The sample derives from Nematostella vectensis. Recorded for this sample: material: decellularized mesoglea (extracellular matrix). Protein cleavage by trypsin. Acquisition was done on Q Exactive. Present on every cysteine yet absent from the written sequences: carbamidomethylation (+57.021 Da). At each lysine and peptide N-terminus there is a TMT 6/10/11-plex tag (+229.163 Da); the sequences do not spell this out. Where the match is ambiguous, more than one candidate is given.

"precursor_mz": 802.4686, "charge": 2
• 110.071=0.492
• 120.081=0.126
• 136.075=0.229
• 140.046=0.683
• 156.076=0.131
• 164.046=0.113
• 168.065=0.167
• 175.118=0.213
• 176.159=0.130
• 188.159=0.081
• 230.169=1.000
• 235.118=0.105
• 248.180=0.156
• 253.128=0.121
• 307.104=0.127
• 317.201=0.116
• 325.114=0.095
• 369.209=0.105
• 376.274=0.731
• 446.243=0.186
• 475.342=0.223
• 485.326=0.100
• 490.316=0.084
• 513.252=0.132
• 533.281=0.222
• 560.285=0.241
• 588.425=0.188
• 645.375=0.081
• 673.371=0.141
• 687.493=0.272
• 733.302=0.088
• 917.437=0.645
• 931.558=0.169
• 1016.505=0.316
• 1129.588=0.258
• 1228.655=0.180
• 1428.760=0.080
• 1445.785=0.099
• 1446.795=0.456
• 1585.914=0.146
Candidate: SENIEDVLVK
Est. probability: 99%
Mods: only the fixed ones; Chemical formula: C65[13C]8H124N14[15N]2O23; Residues whose order the peaks leave open: E5-D6
Annotation:
• 110.071=0.492 ?
• 120.081=0.126 ?
• 136.075=0.229 ?
• 140.046=0.683 ?
• 156.076=0.131 ?
• 164.046=0.113 ?
• 168.065=0.167 ?
• 175.118=0.213 ?
• 176.159=0.130 ?
• 188.159=0.081 ?
• 230.169=1.000 intact tag
• 235.118=0.105 ?
• 248.180=0.156 ?
• 253.128=0.121 ?
• 307.104=0.127 ?
• 317.201=0.116 b1
• 325.114=0.095 ?
• 369.209=0.105 ?
• 376.274=0.731 y1
• 446.243=0.186 b2
• 475.342=0.223 y2
• 485.326=0.100 ?
• 490.316=0.084 ?
• 513.252=0.132 ?
• 533.281=0.222 ?
• 560.285=0.241 b3
• 588.425=0.188 y3
• 645.375=0.081 a4
• 673.371=0.141 b4
• 687.493=0.272 y4
• 733.302=0.088 ?
• 917.437=0.645 b6
• 931.558=0.169 y6
• 1016.505=0.316 b7
• 1129.588=0.258 b8
• 1228.655=0.180 b9
• 1428.760=0.080 ?
• 1445.785=0.099 ?
• 1446.795=0.456 ?
• 1585.914=0.146 ?